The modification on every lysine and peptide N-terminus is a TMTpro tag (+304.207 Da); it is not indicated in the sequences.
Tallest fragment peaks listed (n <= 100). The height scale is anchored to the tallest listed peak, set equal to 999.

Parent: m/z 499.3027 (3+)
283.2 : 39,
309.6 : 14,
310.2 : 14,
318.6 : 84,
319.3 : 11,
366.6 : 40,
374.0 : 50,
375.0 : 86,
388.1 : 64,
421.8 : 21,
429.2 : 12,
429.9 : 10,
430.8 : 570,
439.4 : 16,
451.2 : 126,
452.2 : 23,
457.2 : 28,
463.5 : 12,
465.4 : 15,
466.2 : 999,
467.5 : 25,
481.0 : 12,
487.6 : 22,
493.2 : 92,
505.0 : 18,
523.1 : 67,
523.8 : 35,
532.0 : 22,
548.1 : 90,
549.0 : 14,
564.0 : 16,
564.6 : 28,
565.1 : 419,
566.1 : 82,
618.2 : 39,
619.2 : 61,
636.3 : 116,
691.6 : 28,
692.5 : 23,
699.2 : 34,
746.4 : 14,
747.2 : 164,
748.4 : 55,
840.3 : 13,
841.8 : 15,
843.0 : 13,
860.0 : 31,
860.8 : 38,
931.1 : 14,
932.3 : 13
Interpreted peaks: 451.2 is y1 +K; 565.1 is y2 +N; 283.2 is y2 2+; 636.3 is y3 +A; 318.6 is y3 2+; 375.0 is y4 2+ +I; 532.0 is y7 2+ +AIE; 747.2 is b4; 430.8 is b5 2+ +I; 466.2 is b6 2+ +A; 548.1 is y2-NH3; 619.2 is y3-NH3; 421.8 is b5-H2O 2+; 457.2 is b6-H2O 2+; 493.2 is p-H2O 3+; 452.2 is y1 isotope; 549.0 is y2-NH3 isotope; 566.1 is y2 isotope; 748.4 is b4 isotope
Likeliest peptide: EAIEIANK
Posterior probability: 99%
PTMs: only the fixed ones; Formula: C54[13C]14H116N12[15N]4O20; Intensity explained: 80%; Observed mass: 1494.886 Da

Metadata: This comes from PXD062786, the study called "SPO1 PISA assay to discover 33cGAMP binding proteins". The origin of the sample is Bacillus phage SPO1. The study asks which proteins in Bacillus phage SPO1-infected cell lysate bind the bacterial immune signal 3′3′-cGAMP, as part of discovering the anti-CBASS protein Acb4. Lysates were incubated with buffer, 3′3′-cGAMP or 3′3′-cGG, heated across a temperature gradient, and the soluble proteins were compared by TMT-multiplexed proteome integral solubility alteration (PISA) proteomics. Recorded for this sample: material: phage-infected cell lysate; extract: soluble protein after heat treatment (PISA); multiplexed conditions: buffer control, 3′3′-cGAMP 200 µM, 3′3′-cGG 200 µM; heat gradient 48–58 °C. Protease: trypsin. Tandem mass spectra were obtained on Orbitrap Eclipse by means of CID fragmentation. Fragment masses are of low resolution, good to about 0.5 m/z.